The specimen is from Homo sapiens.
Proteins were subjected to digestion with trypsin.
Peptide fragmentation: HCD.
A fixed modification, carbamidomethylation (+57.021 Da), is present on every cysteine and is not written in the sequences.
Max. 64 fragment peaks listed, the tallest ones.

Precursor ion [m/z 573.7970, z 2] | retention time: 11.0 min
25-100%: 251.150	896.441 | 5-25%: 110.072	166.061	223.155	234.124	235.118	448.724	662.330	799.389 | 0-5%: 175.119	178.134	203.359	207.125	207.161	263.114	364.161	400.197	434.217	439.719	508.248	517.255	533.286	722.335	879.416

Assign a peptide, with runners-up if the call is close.
LHPHEVMQR
Confidence: 99%

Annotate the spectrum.
H immonium = 110.072 | y1 = 175.119 | internal-HP-CO = 207.125 | a2 = 223.155 | internal-HP = 235.118 | b2 = 251.150 | internal-PHE = 364.161 | y6 2+ = 400.197 | y3 = 434.217 | y7-H2O 2+ = 439.719 | y7 2+ = 448.724 | y8-H2O 2+ = 508.248 | y8 2+ = 517.255 | y4 = 533.286 | y5 = 662.330 | internal-PHEVMQ = 722.335 | y6 = 799.389 | y7-NH3 = 879.416 | y7 = 896.441

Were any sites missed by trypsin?
None present.

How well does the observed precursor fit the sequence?
theoretical_mz=573.7955; error=+2.7 ppm.

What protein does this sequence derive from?
E3 ubiquitin-protein ligase Arkadia (RNF111, Q6ZNA4), residues 745 to 753.

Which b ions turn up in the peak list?
b2.